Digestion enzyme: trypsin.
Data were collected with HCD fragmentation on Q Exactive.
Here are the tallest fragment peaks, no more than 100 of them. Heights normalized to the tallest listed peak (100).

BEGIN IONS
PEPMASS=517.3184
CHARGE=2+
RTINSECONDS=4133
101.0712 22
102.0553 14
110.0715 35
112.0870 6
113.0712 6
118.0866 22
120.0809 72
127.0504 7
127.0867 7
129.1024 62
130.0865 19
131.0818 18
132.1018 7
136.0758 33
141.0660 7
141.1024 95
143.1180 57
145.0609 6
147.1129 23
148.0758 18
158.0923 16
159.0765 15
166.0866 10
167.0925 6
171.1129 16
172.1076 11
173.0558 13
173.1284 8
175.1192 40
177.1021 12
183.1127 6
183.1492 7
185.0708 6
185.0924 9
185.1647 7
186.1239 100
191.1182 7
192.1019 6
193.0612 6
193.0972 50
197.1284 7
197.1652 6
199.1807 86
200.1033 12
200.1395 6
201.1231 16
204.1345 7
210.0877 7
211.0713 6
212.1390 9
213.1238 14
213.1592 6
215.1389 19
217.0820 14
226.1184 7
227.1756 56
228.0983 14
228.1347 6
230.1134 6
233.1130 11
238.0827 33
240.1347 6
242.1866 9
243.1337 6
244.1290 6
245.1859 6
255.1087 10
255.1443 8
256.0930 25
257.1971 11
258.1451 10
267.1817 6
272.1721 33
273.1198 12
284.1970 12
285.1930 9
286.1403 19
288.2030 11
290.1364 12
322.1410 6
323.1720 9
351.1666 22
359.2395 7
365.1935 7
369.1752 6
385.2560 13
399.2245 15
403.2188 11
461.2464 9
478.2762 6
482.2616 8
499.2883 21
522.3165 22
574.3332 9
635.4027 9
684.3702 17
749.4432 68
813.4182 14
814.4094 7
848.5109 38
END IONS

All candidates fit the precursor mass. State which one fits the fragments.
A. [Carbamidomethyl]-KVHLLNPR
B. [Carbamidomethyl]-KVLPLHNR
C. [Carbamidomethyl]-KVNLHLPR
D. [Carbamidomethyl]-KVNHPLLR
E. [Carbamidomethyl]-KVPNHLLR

Selected: C, [Carbamidomethyl]-KVNLHLPR. Matches (b and y ions) = 6 for A, 5 for B, 9 for C, 7 for D and 6 for E.

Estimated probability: 85%
Fragment annotation: 110.0715 is imm. H | 112.0870 is imm. R-17 | 158.0923 is y1-17 | 175.1192 is y1 | 186.1239 is b1 | 255.1443 is y2-17 | 257.1971 is a2 | 267.1817 is b2-18 | 272.1721 is y2 | 285.1930 is b2 | 365.1935 is int(NLH) | 385.2560 is y3 | 478.2762 is int(NLHL) | 522.3165 is y4 | 635.4027 is y5 | 749.4432 is y6 | 848.5109 is y7